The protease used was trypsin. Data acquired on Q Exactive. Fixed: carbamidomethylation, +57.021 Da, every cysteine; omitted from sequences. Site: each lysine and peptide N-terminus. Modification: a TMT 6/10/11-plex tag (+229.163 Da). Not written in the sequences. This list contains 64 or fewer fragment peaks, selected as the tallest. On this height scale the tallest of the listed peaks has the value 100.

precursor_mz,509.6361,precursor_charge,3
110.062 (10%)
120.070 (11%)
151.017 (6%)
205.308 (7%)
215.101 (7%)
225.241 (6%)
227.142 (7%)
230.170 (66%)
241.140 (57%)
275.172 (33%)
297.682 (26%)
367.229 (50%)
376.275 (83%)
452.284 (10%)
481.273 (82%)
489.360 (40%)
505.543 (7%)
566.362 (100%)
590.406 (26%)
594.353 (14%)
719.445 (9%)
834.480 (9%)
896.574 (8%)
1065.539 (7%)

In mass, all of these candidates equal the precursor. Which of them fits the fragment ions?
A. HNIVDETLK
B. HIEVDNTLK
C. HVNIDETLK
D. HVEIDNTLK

A
Ion matches (b and y): 10 for A, 4 for B, 6 for C and 4 for D.

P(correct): 0.99
Explained peaks:
- 566.362: a3
- 376.275: y1
- 481.273: b2
- 230.170: whole tag
- 241.140: b2^2+
- 367.229: b1
- 489.360: y2
- 590.406: y3
- 297.682: b3^2+
- 594.353: b3
- 834.480: y5
- 719.445: y4
- 215.101: internal VD